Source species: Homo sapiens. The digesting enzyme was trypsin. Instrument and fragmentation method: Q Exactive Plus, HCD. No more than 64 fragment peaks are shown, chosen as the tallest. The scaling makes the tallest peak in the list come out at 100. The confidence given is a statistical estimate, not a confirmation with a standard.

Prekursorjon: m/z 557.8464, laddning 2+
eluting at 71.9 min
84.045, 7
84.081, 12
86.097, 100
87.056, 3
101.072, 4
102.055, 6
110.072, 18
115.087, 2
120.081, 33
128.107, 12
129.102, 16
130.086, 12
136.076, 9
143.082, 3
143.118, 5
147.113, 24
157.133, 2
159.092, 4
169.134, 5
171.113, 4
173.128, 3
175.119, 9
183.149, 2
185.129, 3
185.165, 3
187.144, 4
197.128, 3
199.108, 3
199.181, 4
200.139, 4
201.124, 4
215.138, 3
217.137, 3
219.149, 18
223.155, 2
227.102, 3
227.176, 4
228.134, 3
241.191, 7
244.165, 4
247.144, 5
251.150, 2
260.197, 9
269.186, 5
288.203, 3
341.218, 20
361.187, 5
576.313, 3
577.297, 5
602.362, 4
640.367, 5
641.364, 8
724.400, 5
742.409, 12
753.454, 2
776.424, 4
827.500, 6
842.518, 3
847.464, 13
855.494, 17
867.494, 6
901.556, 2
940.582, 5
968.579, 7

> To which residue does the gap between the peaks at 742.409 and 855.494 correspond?
Between the peaks lies a gap of 113.085, matching leucine or isoleucine (L/I), for which the residue mass is 113.084.

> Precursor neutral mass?
1113.678 Da. Working: subtract the proton mass 1.00728 from the m/z, then multiply by 2.

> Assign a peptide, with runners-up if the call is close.
* REILETLIK, probability 0.98

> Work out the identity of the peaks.
immonium L/I at 86.097, y1 at 147.113, b7 at 855.494, y1-H2O at 129.102, immonium K-NH3 at 84.081, y1-NH3 at 130.086, b6 at 742.409, y2 at 260.197, b5 at 641.364, b8 at 968.579, immonium E-H2O at 84.045, immonium E at 102.055, a7 at 827.500, a8 at 940.582, b6-H2O at 724.400

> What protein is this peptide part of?
Glutamine--fructose-6-phosphate aminotransferase [isomerizing] 1 (GFPT1, Q06210), residues 17 to 25.

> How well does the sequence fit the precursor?
Against the calculated m/z of 557.8452, the error is +2.2 ppm.